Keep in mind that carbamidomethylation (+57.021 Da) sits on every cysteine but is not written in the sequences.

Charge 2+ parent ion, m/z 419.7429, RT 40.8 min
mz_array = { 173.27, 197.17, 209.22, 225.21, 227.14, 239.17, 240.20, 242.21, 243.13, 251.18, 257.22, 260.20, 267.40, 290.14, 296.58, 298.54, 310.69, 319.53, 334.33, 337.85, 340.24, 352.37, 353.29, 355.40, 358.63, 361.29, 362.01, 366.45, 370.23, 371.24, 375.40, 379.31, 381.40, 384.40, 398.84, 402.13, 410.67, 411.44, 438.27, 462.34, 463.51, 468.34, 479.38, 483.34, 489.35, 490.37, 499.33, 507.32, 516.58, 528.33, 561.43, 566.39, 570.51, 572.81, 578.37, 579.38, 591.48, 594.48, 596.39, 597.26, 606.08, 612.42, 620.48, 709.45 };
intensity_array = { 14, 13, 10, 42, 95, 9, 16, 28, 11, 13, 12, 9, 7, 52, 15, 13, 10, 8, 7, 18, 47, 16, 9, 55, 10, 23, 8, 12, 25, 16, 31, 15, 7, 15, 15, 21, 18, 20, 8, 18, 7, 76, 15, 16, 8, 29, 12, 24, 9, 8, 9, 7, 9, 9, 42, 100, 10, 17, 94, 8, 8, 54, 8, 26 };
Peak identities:
| m/z | ion |
|---|---|
| 402.13 | y4 |
| 499.33 | y5 |
| 612.42 | y6 |
| 709.45 | y7 |
| 355.40 | y7^2 |
| 227.14 | b2 |
| 340.24 | b3 |
| 209.22 | b2-18 |
| 410.67 | precursor-18^2 |
Proposed sequence: EPLPGLGR
Est. probability: 85%
Mods: none
Chemical formula: C37H63N11O11
Intensity explained: 24%
Bonds covered: 4 of 7
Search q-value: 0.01
Protein's organism: Pogona vitticeps
Measured neutral mass: 837.471 Da
Order not fixed by the main ion series: G5-R8

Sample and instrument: The sample analysed here came from Pogona vitticeps. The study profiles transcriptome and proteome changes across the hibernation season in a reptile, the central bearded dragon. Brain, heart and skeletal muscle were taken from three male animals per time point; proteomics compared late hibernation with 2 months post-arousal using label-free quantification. Proteins were cut into peptides with trypsin. Instrument for these spectra: Orbitrap Fusion Lumos. Low-resolution MS/MS; allow 0.5 m/z on fragment masses.